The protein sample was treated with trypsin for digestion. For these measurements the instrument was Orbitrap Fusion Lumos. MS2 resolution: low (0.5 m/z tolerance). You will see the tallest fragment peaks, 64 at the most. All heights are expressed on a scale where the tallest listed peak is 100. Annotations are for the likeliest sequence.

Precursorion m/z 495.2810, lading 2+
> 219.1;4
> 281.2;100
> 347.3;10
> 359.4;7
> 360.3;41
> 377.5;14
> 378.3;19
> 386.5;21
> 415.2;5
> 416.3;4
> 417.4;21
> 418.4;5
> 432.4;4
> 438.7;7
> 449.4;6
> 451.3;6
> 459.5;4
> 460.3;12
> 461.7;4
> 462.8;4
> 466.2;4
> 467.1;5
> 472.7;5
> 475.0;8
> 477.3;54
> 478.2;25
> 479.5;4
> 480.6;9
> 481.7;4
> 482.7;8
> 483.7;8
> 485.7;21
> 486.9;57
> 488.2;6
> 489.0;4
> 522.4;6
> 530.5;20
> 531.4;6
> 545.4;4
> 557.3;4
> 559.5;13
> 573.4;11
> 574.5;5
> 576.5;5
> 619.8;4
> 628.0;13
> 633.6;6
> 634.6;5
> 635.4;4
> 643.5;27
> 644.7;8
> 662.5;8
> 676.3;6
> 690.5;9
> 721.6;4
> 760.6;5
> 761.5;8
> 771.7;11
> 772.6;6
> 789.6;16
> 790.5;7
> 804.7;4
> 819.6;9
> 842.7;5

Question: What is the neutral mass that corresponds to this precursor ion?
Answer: By the relation M = (m/z − 1.00728) × 2, M is 988.547 Da.

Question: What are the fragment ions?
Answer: 417.4 (y3); 530.5 (y4); 643.5 (y5); 771.7 (y6); 386.5 (y6 2+); 219.1 (b2); 347.3 (b3); 460.3 (b4); 573.4 (b5); 432.4 (a4); 545.4 (a5); 418.4 (y3 13C); 531.4 (y4 13C); 574.5 (b5 13C); 644.7 (y5 13C); 772.6 (y6 13C)

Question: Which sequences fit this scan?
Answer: FAQLLNQR
Confidence: highly likely

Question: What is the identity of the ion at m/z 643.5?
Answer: The identity of the m/z 643.5 peak is y5: the last 5 residues (LLNQR), charge 1+.

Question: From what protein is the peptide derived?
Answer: CDP-diacylglycerol--inositol 3-phosphatidyltransferase (SELMODRAFT_411677, D8RIP2), residues 59 to 66.